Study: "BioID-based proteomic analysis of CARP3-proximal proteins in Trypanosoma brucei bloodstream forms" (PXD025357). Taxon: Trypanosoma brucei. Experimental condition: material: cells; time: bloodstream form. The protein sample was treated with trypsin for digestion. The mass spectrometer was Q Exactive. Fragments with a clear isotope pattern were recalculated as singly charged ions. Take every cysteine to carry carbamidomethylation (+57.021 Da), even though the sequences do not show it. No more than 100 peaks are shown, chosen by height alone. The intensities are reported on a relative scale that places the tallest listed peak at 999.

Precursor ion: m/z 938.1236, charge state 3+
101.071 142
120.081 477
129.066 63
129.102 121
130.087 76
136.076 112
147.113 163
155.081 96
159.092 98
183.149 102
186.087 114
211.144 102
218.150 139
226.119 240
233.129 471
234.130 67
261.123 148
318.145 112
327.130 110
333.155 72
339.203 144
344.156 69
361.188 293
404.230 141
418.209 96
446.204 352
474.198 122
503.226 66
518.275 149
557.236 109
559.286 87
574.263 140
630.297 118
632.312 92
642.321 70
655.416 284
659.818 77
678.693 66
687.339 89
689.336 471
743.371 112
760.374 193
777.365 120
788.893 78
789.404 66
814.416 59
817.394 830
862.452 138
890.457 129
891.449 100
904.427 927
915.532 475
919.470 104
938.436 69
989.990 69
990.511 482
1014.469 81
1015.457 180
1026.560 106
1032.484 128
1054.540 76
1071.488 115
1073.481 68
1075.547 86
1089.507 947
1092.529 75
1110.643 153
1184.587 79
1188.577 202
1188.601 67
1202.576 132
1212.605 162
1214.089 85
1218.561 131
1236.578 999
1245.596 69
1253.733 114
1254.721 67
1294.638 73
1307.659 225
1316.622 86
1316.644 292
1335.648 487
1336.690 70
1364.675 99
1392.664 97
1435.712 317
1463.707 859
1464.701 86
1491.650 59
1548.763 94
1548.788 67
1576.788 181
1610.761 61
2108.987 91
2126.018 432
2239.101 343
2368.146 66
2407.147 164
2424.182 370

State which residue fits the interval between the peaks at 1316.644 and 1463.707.
The gap amounts to 147.063; the matching residue is phenylalanine (F) at residue mass 147.068.

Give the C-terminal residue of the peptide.
K (lysine).

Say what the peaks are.
147.113 = y1 +K, 218.150 = y2 +A, 404.230 = y3 +W, 518.275 = y4 +N, 632.312 = y5 +N, 689.336 = y6 +G, 760.374 = y7 +A, 817.394 = y8 +G, 904.427 = y9 +S, 1032.484 = y10 +Q, 1089.507 = y11 +G, 1236.578 = y12 +F, 1610.761 = y15 +NFI, 2126.018 = y19, 2239.101 = y20 +I, 2424.182 = y22 +GQ, 1212.605 = y22^2, 129.066 = b2 +AG, 226.119 = b3 +P, 446.204 = b5 +YG, 574.263 = b6 +Q, 687.339 = b7 +I, 990.511 = b9 +FR, 1316.644 = b12 +PDN, 1463.707 = b13 +F, 1576.788 = b14 +I, 788.893 = b14^2, 129.102 = y1-H2O, 130.087 = y1-NH3, 1014.469 = y10-H2O, 1015.457 = y10-NH3, 1071.488 = y11-H2O, 1218.561 = y12-H2O, 2108.987 = y19-NH3, 2407.147 = y22-NH3, 557.236 = b6-NH3, 1184.587 = b11-H2O, 101.071 = a2, 418.209 = a5, 1435.712 = a13, 1548.788 = a14, 155.081 = int(GP), 186.087 = int(GQ), 233.129 = int(PY-CO), 261.123 = int(PY), 318.145 = int(GPY), 327.130 = int(PDN), 333.155 = int(FGQ), 344.156 = int(QSGA), 474.198 = int(PDNF), 559.286 = int(PYGQI), 120.081 = F immonium, 136.076 = Y immonium, 159.092 = W immonium, 234.130 = int(PY-CO)+i, 1464.701 = b13+i

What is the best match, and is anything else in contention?
AGPYGQIFRPDNFIFGQSGAGNNWAK
Chance of being right: 99%
Competing matches: none found